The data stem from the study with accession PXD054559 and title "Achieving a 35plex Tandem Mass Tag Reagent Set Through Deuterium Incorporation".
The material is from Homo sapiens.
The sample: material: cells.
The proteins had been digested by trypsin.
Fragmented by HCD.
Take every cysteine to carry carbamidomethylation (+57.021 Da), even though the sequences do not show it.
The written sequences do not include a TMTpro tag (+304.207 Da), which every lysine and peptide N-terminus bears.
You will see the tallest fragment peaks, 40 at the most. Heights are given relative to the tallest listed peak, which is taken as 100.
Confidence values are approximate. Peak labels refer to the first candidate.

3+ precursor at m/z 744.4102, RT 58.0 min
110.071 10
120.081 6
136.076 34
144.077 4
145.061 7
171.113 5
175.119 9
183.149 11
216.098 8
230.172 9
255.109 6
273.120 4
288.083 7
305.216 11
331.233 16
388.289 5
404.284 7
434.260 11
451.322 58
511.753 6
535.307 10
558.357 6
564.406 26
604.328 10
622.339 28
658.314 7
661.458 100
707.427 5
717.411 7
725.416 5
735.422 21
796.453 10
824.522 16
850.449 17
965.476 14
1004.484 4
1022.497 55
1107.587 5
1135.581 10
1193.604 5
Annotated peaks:
451.322	y1
564.406	y2
661.458	y3
331.233	y3(2+)
824.522	y4
434.260	b1
535.307	b2
622.339	b3
735.422	b4
850.449	b5
965.476	b6
1022.497	b7
1135.581	b8
604.328	b3-H2O
717.411	b4-H2O
1004.484	b7-H2O
707.427	a4
1107.587	a8
145.061	int GS
171.113	int GL
216.098	int SQ
255.109	int GSQ-H2O
273.120	int GSQ
288.083	int DDG
136.076	immonium Y
305.216	tag ion
Best candidate: ETSIDDGLGSQYPLK (99%)
Modifications: only the fixed ones
Mass error: +4.9 ppm
Share of listed intensity explained: 83%
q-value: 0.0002
From protein: Nuclear factor of activated T-cells, cytoplasmic 3 (NFATC3, Q12968)
Order not shown by the fragments: G9-Q11